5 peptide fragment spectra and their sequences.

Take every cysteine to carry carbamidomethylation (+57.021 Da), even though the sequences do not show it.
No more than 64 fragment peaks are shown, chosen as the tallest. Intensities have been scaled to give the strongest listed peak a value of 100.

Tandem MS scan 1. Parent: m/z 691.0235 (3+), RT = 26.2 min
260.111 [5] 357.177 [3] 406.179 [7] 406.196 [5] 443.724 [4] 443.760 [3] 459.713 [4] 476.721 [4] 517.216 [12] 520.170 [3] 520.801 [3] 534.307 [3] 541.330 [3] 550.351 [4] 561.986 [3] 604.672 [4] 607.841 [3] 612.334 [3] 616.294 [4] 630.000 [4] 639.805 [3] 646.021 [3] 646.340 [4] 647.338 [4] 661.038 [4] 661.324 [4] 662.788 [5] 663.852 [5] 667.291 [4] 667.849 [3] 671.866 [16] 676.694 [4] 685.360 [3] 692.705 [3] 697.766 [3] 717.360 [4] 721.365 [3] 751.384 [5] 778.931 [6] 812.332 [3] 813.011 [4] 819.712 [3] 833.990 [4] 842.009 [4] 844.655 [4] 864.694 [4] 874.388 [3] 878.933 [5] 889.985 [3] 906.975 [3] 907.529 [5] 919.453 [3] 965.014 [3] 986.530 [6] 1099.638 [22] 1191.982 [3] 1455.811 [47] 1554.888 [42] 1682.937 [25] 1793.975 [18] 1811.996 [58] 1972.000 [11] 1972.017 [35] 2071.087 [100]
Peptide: VCEQVLQDPTAKREELR (confidence 0.90)
Calculated monoisotopic mass: 2070.0528 Da
Error: -2.0 ppm
Backbone bonds with an ion: 8 of 16
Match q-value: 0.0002
Ions assigned: 260.111: b2 | 517.216: b4 | 604.672: y15 3+ | 607.841: y10 2+ | 616.294: b5 | 671.866: y11 2+ | 685.360: precursor-NH3 3+ | 986.530: y16 2+ | 1099.638: y9 | 1455.811: y12 | 1554.888: y13 | 1682.937: y14 | 1793.975: y15-H2O | 1811.996: y15 | 1972.000: y16 | 2071.087: precursor

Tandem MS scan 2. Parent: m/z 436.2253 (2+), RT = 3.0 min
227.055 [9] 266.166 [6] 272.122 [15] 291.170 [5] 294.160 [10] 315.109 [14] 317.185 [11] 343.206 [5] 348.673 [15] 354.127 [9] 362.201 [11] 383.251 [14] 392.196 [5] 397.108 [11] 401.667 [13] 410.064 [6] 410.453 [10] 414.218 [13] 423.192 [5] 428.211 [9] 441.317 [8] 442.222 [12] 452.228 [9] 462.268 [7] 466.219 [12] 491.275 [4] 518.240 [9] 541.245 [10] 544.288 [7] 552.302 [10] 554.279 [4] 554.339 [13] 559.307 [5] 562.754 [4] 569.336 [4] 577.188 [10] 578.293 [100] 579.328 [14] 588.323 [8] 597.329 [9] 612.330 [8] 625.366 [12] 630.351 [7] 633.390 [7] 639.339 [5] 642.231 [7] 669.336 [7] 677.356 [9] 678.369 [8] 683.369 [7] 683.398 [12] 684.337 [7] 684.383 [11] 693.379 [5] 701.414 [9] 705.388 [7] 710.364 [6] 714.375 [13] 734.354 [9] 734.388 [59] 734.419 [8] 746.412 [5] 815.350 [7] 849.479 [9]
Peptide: HGVSTTGGR (confidence 0.90)
Calculated monoisotopic mass: 870.4308 Da
Error: +6.0 ppm
Backbone bonds with an ion: 3 of 8
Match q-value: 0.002
Ions assigned: 266.166: a3 | 294.160: b3 | 578.293: y6 | 677.356: y7 | 734.388: y8

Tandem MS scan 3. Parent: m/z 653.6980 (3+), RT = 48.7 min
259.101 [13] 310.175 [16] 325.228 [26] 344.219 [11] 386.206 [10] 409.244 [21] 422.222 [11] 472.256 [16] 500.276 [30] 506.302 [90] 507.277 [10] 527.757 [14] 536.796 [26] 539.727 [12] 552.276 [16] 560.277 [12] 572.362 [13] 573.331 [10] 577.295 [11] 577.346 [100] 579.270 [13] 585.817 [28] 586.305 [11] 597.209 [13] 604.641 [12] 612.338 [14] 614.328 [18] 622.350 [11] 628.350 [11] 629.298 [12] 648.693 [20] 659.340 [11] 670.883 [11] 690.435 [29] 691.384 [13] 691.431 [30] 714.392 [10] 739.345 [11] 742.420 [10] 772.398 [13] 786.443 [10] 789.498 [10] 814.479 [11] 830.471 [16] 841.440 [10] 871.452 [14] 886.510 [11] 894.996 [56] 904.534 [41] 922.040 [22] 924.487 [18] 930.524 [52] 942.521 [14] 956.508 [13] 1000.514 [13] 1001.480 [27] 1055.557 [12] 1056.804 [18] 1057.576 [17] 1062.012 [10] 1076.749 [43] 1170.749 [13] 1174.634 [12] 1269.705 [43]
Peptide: VAEEKLGSQLDVLAPVKY (confidence 0.99)
Calculated monoisotopic mass: 1958.0724 Da
Error: -0.1 ppm
Backbone bonds with an ion: 9 of 17
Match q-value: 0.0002
Ions assigned: 310.175: y2 | 386.206: internal LGSQ | 409.244: y3 | 506.302: y4 | 573.331: y10 2+ | 577.295: b11-NH3 2+ | 789.498: y7 | 830.471: y15 2+ | 886.510: y8-H2O | 894.996: y16 2+ | 924.487: b9-H2O | 930.524: y17 2+ | 1055.557: b10

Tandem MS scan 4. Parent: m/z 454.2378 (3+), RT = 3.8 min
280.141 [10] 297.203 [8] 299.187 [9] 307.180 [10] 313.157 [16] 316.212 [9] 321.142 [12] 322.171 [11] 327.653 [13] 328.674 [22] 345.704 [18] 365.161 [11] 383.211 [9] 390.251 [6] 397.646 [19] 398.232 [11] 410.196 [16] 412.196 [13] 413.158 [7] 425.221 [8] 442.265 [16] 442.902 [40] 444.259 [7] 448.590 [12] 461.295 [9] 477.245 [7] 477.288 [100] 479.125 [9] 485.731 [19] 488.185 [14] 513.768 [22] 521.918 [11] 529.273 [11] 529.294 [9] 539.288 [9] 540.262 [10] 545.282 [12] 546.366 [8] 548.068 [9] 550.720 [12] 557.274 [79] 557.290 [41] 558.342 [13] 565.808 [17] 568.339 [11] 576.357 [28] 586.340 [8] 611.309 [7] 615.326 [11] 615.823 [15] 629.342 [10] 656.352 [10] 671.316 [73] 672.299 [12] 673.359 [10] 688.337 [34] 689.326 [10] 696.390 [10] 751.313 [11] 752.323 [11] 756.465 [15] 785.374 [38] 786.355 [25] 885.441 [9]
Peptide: ARAEENNVSSKR (confidence 0.90)
Calculated monoisotopic mass: 1359.6855 Da
Error: +4.5 ppm
Backbone bonds with an ion: 6 of 11
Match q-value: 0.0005
Ions assigned: 299.187: b3 | 327.653: b6-NH3 2+ | 345.704: y6 2+ | 390.251: y3 | 477.288: y4 | 557.274: b5 | 558.342: y5-H2O | 576.357: y5 | 671.316: b6 | 785.374: b7

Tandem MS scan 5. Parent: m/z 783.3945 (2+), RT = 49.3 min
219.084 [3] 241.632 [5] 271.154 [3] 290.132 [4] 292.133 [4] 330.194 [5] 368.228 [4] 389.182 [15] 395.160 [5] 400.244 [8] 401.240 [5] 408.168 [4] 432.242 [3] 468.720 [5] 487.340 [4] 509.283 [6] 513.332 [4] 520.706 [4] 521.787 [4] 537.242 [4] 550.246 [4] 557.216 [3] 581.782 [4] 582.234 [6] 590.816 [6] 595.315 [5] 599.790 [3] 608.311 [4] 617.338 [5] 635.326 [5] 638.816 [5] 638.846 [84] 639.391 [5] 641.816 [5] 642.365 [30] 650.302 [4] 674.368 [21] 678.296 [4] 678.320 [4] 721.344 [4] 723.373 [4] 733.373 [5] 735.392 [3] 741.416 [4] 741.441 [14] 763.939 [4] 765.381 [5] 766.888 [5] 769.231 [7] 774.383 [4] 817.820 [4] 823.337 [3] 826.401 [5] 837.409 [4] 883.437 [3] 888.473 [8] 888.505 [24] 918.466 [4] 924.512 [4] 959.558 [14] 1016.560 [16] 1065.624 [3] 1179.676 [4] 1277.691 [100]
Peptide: SMAPYGAFVEIAPGR (confidence 0.90)
Calculated monoisotopic mass: 1564.7708 Da
Error: +2.3 ppm
Backbone bonds with an ion: 7 of 14
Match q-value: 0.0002
Ions assigned: 219.084: b2 | 292.133: internal YGA | 550.246: b5 | 635.326: internal PYGAFV | 638.846: y12 2+ | 642.365: y6 | 650.302: a7 | 674.368: y13 2+ | 678.296: b7 | 741.416: y7 | 774.383: precursor-H2O 2+ | 888.505: y8 | 959.558: y9 | 1016.560: y10

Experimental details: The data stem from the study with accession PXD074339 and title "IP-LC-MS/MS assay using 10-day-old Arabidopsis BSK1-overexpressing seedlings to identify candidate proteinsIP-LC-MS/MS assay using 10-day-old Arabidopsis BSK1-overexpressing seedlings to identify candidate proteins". Derived from Arabidopsis thaliana. Recorded for this sample: material: seedlings; time: 10 days; extract: anti-GFP immunoprecipitation. Proteins were cut into peptides with trypsin. MS/MS on timsTOF Pro, fragmentation by CID.